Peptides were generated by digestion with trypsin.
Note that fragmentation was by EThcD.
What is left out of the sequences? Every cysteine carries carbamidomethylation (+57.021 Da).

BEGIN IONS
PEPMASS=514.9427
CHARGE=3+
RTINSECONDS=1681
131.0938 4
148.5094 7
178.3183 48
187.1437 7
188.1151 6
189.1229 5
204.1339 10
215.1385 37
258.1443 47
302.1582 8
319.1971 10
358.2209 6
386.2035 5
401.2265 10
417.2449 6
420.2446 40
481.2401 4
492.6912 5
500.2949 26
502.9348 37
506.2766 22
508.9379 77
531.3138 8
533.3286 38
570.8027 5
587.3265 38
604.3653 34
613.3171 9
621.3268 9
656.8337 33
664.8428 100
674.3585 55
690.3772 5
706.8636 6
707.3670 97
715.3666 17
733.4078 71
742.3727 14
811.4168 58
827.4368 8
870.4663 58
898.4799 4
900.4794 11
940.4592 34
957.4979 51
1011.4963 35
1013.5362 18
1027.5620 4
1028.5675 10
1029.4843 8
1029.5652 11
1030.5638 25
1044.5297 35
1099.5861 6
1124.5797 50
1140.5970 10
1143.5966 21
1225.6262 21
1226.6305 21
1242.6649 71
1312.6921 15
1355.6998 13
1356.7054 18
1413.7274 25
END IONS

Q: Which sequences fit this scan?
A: LTSTLAEHSSVVNGK
Posterior probability: 99%

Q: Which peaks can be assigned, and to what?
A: 664.8428 = y13++ | 707.3670 = c14++ | 508.9379 = precursor-H2O+++ | 1242.6649 = c12 | 733.4078 = c7 | 811.4168 = z8 | 870.4663 = c8 | 674.3585 = z7 | 957.4979 = c9 | 1124.5797 = z11 | 420.2446 = c4 | 533.3286 = c5 | 587.3265 = z6 | 215.1385 = b2 | 1044.5297 = c10 | 1011.4963 = z10 | 604.3653 = c6 | 656.8337 = z13++ | 500.2949 = z5 | 1413.7274 = c14 | 1226.6305 = z12+H | 1143.5966 = c11 | 1356.7054 = c13 | 715.3666 = y14++ | 1355.6998 = c13-H | 204.1339 = y2 | 401.2265 = z4 | 319.1971 = c3 | 1140.5970 = y11 | 621.3268 = y12++ | 302.1582 = z3 | 827.4368 = y8 | 187.1437 = a2 | 417.2449 = y4 | 188.1151 = z2 | 189.1229 = z2+H | 690.3772 = y7 | 570.8027 = y11++ | 131.0938 = z1

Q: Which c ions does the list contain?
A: c3, c4, c5, c6, c7, c8, c9, c10, c11, c12, c13 and c14.